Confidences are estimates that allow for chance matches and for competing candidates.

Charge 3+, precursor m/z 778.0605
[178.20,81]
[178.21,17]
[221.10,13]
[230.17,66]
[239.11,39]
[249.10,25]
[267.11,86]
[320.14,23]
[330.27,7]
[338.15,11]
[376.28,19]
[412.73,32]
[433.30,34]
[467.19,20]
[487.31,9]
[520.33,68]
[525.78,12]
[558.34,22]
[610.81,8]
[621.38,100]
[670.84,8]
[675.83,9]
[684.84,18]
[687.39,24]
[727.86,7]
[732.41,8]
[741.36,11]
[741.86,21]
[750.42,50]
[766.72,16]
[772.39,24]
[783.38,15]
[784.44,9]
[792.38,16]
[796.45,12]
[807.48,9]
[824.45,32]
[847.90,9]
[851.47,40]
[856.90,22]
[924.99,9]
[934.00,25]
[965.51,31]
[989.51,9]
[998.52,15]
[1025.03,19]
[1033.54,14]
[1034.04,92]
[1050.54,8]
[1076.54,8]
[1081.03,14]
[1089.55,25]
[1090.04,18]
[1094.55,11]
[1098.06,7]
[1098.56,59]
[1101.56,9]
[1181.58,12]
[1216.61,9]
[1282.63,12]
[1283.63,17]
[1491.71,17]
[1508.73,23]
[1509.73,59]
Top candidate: HEAEK[TMT6plex]PETSENTETSGK[TMT6plex] (confident)
Modified residues: a TMT 6/10/11-plex tag on K5 and a TMT 6/10/11-plex tag on K17
Precursor mass error: +0.0 ppm
Protein match: LIM domain and actin-binding protein 1 (Lima1, Q9ERG0)
Peaks accounted for:
[178.20,81] [none]
[178.21,17] [none]
[221.10,13] [none]
[230.17,66] [tag ion]
[239.11,39] [a2]
[249.10,25] [b2-H2O]
[267.11,86] [b2]
[320.14,23] [b3-H2O]
[330.27,7] [none]
[338.15,11] [b3]
[376.28,19] [y1]
[412.73,32] [b5++]
[433.30,34] [y2]
[467.19,20] [b4]
[487.31,9] [int. EK[TMT6plex]]
[520.33,68] [y3]
[525.78,12] [b7++]
[558.34,22] [int. AEK[TMT6plex]]
[610.81,8] [b9-H2O++]
[621.38,100] [y4]
[670.84,8] [none]
[675.83,9] [none]
[684.84,18] [none]
[687.39,24] [int. EAEK[TMT6plex]]
[727.86,7] [none]
[732.41,8] [y5-H2O]
[741.36,11] [b11++]
[741.86,21] [none]
[750.42,50] [y5]
[766.72,16] [none]
[772.39,24] [prec-NH3+++]
[783.38,15] [none]
[784.44,9] [none]
[792.38,16] [none]
[796.45,12] [a5]
[807.48,9] [none]
[824.45,32] [b5]
[847.90,9] [none]
[851.47,40] [y6]
[856.90,22] [none]
[924.99,9] [y13-NH3++]
[934.00,25] [none]
[965.51,31] [y7]
[989.51,9] [y14-NH3++]
[998.52,15] [none]
[1025.03,19] [y15-NH3++]
[1033.54,14] [y15++]
[1034.04,92] [none]
[1050.54,8] [b7]
[1076.54,8] [y8-H2O]
[1081.03,14] [none]
[1089.55,25] [y16-NH3++]
[1090.04,18] [none]
[1094.55,11] [y8]
[1098.06,7] [y16++]
[1098.56,59] [none]
[1101.56,9] [none]
[1181.58,12] [y9]
[1216.61,9] [none]
[1282.63,12] [y10]
[1283.63,17] [y10 M+1]
[1491.71,17] [none]
[1508.73,23] [y12]
[1509.73,59] [none]

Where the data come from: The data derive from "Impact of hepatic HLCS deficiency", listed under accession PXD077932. This one is from Mus musculus. Recorded for this sample: run type: fraction series; material: liver; genotype: Hlcs floxed; time: 24 h fasted; tmt mix: eGFP-injected control and iCre-injected Hlcs liver knockout; fraction: 13. Proteolysis was carried out with trypsin. How were the spectra acquired? On Orbitrap Fusion Lumos, using HCD.